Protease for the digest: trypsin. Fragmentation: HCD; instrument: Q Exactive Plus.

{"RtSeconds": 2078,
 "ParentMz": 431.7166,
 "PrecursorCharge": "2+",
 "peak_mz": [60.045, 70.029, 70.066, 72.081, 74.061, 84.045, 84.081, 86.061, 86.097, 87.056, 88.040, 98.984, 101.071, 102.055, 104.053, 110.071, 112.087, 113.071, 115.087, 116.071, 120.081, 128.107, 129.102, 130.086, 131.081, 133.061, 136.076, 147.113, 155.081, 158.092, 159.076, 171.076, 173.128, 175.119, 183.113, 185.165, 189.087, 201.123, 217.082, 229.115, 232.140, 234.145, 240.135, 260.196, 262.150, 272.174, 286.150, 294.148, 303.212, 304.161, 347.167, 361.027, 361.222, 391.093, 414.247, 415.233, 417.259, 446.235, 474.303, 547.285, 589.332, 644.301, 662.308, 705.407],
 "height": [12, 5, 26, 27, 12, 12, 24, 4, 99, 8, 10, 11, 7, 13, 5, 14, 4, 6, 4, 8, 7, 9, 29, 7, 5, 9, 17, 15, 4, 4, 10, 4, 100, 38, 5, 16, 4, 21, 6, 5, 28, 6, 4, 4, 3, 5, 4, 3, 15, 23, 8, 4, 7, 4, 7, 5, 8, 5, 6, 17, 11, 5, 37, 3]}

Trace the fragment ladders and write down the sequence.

In neutral form, the 2+ precursor at m/z 431.7166 has a mass of 861.419 Da.

Take water plus a proton (19.018) as the start and read the y series from the C-terminus:
y1 175.119: +156.101 = R
y2 232.140: +57.021 = G
y3 347.167: +115.027 = possibly D
y4 446.235: +99.068 = V
y5 547.285: +101.050 = T
y6 662.308: +115.023 = D
Last y -> MH+ (whole peptide): 200.12 = a mass that would fit L/I + S, or T + V

From these steps alone: {200.12}DTV{115.027}GR.

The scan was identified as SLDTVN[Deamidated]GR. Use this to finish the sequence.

200.12 Da is SL, whose residues add up to 200.116.
115.027 Da is N[Deamidated], whose residues add up to 115.027.
The peptide's calculated mass is 861.419 Da.

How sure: 99%
Fragment assignments: 60.045 [a1+] | 72.081 [imm. V] | 74.061 [imm. T] | 86.097 [imm. L/I] | 88.040 [imm. D] | 112.087 [imm. R-NH3] | 158.092 [y1-NH3+] | 173.128 [a2+] | 175.119 [y1+] | 183.113 [b2-H2O+] | 189.087 [int(DT-CO)] | 201.123 [b2+] | 217.082 [int(DT)] | 232.140 [y2+] | 347.167 [y3+] | 446.235 [y4+] | 547.285 [y5+] | 644.301 [y6-H2O+] | 662.308 [y6+]